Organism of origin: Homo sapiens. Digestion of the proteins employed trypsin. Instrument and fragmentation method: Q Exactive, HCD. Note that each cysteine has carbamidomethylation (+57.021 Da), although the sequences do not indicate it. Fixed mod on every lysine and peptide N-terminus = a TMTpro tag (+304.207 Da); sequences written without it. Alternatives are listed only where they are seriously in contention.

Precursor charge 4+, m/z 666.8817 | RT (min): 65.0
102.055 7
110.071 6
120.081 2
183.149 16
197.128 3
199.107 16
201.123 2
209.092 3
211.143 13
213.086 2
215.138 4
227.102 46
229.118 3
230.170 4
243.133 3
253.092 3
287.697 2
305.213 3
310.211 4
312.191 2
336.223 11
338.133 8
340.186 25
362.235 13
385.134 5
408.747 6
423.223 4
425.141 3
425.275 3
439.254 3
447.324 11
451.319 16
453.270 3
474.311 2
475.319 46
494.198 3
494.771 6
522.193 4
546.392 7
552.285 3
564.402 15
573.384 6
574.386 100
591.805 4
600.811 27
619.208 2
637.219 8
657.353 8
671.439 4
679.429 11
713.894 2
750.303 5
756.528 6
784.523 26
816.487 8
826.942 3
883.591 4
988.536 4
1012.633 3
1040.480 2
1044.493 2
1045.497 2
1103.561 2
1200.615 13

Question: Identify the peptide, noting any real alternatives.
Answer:
* GIVPIVEPEILPDGDHDLK - 99%

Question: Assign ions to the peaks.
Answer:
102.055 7 E immonium
110.071 6 H immonium
120.081 2 ?
183.149 16 int. PI-CO
197.128 3 int. VP
199.107 16 int. EP-CO
201.123 2 int. VE-CO
209.092 3 int. EP-H2O
211.143 13 int. PI
213.086 2 int. PD
215.138 4 int. EI-CO
227.102 46 int. EP
229.118 3 int. VE
230.170 4 ?
243.133 3 int. EI
253.092 3 int. DH
287.697 2 ?
305.213 3 cleaved tag
310.211 4 int. IVP
312.191 2 ?
336.223 11 ?
338.133 8 ?
340.186 25 int. PEI
362.235 13 b1
385.134 5 int. PDGD
408.747 6 y4²⁺
423.223 4 ?
425.141 3 int. DGDH
425.275 3 ?
439.254 3 int. PIVE
447.324 11 a2
451.319 16 y1
453.270 3 int. PEIL
474.311 2 ?
475.319 46 b2
494.198 3 ?
494.771 6 y6²⁺
522.193 4 int. PDGDH
546.392 7 a3
552.285 3 y7²⁺
564.402 15 y2
573.384 6 ?
574.386 100 b3
591.805 4 y8-H2O²⁺
600.811 27 y8²⁺
619.208 2 ?
637.219 8 int. PDGDHD
657.353 8 y9²⁺
671.439 4 b4
679.429 11 y3
713.894 2 y10²⁺
750.303 5 ?
756.528 6 a5
784.523 26 b5
816.487 8 y4
826.942 3 y12²⁺
883.591 4 b6
988.536 4 y6
1012.633 3 b7
1040.480 2 ?
1044.493 2 ?
1045.497 2 ?
1103.561 2 y7
1200.615 13 y8

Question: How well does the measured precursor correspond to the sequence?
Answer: The theoretical value, m/z 666.8831, yields a relative error of -2.0 ppm.

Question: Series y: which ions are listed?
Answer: y1, y2, y3, y4, y6, y7, y8, y9, y10 and y12.

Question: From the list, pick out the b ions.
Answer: b1, b2, b3, b4, b5, b6 and b7.